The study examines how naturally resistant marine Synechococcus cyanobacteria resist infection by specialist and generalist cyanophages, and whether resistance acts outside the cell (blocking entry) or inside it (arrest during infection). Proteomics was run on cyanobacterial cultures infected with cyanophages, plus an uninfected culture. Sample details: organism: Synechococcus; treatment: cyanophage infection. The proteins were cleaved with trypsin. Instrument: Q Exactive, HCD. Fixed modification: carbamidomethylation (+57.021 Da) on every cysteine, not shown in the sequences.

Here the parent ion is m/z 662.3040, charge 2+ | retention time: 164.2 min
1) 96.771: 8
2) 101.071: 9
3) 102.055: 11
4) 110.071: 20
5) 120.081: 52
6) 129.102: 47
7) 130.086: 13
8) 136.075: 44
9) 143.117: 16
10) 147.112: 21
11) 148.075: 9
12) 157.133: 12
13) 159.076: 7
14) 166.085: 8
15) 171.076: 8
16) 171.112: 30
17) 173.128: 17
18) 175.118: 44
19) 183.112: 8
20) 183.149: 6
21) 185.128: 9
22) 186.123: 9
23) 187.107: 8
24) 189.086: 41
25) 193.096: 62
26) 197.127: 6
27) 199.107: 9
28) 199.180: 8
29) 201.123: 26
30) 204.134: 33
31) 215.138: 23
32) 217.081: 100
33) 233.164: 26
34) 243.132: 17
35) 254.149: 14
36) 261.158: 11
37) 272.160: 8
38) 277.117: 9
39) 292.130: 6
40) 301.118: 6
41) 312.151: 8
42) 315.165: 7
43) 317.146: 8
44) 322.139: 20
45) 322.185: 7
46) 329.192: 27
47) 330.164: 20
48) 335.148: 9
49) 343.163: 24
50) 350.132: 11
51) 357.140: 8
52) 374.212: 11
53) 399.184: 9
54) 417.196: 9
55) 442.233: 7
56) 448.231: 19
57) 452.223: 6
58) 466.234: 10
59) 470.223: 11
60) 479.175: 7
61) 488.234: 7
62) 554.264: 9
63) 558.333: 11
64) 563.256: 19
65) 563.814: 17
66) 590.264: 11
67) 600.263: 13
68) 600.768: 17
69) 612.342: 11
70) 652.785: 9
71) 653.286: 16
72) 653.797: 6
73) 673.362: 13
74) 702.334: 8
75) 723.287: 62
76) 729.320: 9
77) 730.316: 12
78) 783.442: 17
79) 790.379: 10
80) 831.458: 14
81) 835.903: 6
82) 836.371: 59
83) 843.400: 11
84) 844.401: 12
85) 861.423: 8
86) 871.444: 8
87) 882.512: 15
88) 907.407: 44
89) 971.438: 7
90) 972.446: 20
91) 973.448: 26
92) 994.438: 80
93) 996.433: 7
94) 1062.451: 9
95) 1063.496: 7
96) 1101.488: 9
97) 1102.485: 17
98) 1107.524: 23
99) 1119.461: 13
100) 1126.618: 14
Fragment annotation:
175.118  y(1) +R
335.148  y(2) +C
448.231  y(3) +L
563.256  y(4) +D
723.287  y(5) +C
836.371  y(6) +L
907.407  y(7) +A
994.438  y(8) +S
1107.524  y(9) +L
554.264  y(9) 2+
217.081  b(2) +SE
330.164  b(3) +L
417.196  b(4) +S
488.234  b(5) +A
312.151  b(3)-H2O
399.184  b(4)-H2O
470.223  b(5)-H2O
971.438  b(9)-H2O
189.086  a(2)
254.149  internal LSA-H2O
272.160  internal LSA
102.055  imm(E)
Candidate: SELSALCDLCR (99%)
Mods: only the fixed ones
Error: -1.8 ppm
Share of listed intensity explained: 35%
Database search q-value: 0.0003
Neutral mass: 1322.593 Da